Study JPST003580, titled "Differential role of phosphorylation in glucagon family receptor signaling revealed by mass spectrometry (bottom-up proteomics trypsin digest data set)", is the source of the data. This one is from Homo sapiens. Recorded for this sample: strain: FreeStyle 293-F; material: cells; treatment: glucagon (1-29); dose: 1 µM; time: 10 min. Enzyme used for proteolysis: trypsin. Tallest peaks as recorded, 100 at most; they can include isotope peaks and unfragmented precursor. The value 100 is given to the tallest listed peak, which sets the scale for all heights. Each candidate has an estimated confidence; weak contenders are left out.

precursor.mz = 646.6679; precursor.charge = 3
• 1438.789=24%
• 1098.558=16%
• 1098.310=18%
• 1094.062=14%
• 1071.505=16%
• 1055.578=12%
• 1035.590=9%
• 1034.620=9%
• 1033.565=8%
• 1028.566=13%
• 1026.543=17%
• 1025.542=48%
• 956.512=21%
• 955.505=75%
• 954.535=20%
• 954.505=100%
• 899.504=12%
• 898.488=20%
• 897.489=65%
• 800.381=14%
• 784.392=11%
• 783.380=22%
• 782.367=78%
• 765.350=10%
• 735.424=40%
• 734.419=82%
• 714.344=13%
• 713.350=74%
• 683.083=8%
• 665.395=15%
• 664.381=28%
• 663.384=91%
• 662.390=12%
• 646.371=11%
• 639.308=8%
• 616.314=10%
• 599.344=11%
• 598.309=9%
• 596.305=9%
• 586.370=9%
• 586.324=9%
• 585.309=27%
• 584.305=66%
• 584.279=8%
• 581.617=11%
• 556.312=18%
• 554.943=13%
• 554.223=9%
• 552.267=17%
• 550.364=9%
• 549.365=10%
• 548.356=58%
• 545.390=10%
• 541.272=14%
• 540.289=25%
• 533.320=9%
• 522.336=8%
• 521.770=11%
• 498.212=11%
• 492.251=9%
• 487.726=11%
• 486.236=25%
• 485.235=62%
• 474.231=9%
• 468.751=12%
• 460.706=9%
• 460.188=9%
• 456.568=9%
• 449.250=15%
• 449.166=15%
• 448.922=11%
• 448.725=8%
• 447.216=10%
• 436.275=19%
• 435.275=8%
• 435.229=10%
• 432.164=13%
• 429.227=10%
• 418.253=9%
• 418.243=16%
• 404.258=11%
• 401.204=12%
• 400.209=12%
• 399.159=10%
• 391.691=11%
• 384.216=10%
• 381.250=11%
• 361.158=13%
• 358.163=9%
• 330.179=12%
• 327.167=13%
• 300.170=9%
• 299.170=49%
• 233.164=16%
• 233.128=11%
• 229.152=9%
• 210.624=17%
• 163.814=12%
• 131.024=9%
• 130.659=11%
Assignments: [(299.170, "b2+"), (300.170, "b2+ M+1"), (401.204, "internal-ESLA"), (418.243, "y3-NH3+"), (435.275, "y3+"), (449.250, "y7++"), (468.751, "y8-H2O++"), (485.235, "b4+"), (486.236, "b4+ M+1"), (548.356, "y4+"), (556.312, "a5+"), (584.305, "b5+"), (585.309, "b5+ M+1"), (663.384, "y5+"), (664.381, "y5+ M+1"), (713.350, "b6+"), (734.419, "y6+"), (735.424, "y6+ M+1"), (782.367, "b7-H2O+"), (800.381, "b7+"), (897.489, "y7+"), (898.488, "y7+ M+1"), (954.505, "y8+"), (955.505, "y8+ M+1"), (956.512, "y8+ M+2"), (1025.542, "y9+"), (1026.543, "y9+ M+1")]
Shortlist:
1) (+57.02)-IQEGVESLAGYADIFLR, probability 0.75
Precursor neutral mass: 1936.982 Da